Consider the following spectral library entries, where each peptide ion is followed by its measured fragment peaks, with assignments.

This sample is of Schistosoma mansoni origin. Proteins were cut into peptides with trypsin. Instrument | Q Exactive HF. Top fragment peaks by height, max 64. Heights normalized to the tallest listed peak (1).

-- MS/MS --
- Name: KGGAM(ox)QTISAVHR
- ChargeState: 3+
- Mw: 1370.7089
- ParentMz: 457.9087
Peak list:
m_z=101.07 intensity=0.05 label=Q immonium,
m_z=110.07 intensity=0.10 label=H immonium,
m_z=120.08 intensity=0.01,
m_z=129.10 intensity=0.09,
m_z=131.08 intensity=0.01,
m_z=143.12 intensity=0.02,
m_z=147.11 intensity=0.03,
m_z=158.09 intensity=0.02 label=y1-NH3,
m_z=167.08 intensity=0.02,
m_z=175.12 intensity=0.17 label=y1,
m_z=183.11 intensity=0.01,
m_z=185.09 intensity=0.03,
m_z=187.14 intensity=0.04,
m_z=212.10 intensity=0.02,
m_z=219.12 intensity=0.01,
m_z=252.14 intensity=0.03,
m_z=259.16 intensity=0.02,
m_z=295.15 intensity=0.04 label=y2-NH3,
m_z=312.18 intensity=0.09 label=y2,
m_z=314.15 intensity=0.01,
m_z=314.18 intensity=0.05 label=b4,
m_z=322.66 intensity=0.01,
m_z=333.12 intensity=0.01 label=int(GGAM(ox)),
m_z=336.66 intensity=0.02 label=b7-H2O++,
m_z=395.20 intensity=0.01 label=int(SAVH),
m_z=397.22 intensity=0.11 label=b5-CH4SO,
m_z=398.22 intensity=0.02,
m_z=398.25 intensity=0.02,
m_z=398.28 intensity=0.02,
m_z=398.30 intensity=0.01,
m_z=401.70 intensity=0.03,
m_z=411.25 intensity=0.10 label=y3,
m_z=414.25 intensity=0.01,
m_z=428.21 intensity=0.01,
m_z=444.19 intensity=0.01 label=b5-NH3,
m_z=461.22 intensity=0.07 label=b5,
m_z=465.25 intensity=0.01 label=y4-NH3,
m_z=478.24 intensity=0.05,
m_z=482.28 intensity=0.13 label=y4,
m_z=525.28 intensity=0.02 label=b6-CH4SO,
m_z=532.25 intensity=0.01,
m_z=551.30 intensity=0.02 label=y5-H2O,
m_z=552.29 intensity=0.06 label=y5-NH3,
m_z=569.31 intensity=1.00 label=y5,
m_z=572.25 intensity=0.02 label=b6-NH3,
m_z=589.27 intensity=0.08 label=b6,
m_z=598.33 intensity=0.01,
m_z=608.31 intensity=0.01,
m_z=616.24 intensity=0.01,
m_z=626.32 intensity=0.05 label=b7-CH4SO,
m_z=634.25 intensity=0.03,
m_z=646.30 intensity=0.01,
m_z=655.29 intensity=0.01,
m_z=672.31 intensity=0.14 label=b7-H2O,
m_z=682.40 intensity=0.29 label=y6,
m_z=690.32 intensity=0.13 label=b7,
m_z=783.45 intensity=0.02 label=y7,
m_z=828.45 intensity=0.01,
m_z=849.36 intensity=0.01,
m_z=911.51 intensity=0.01 label=y8,
m_z=1081.63 intensity=0.01,
m_z=1119.57 intensity=0.02,
m_z=1258.92 intensity=0.01
How sure: near certain, 99%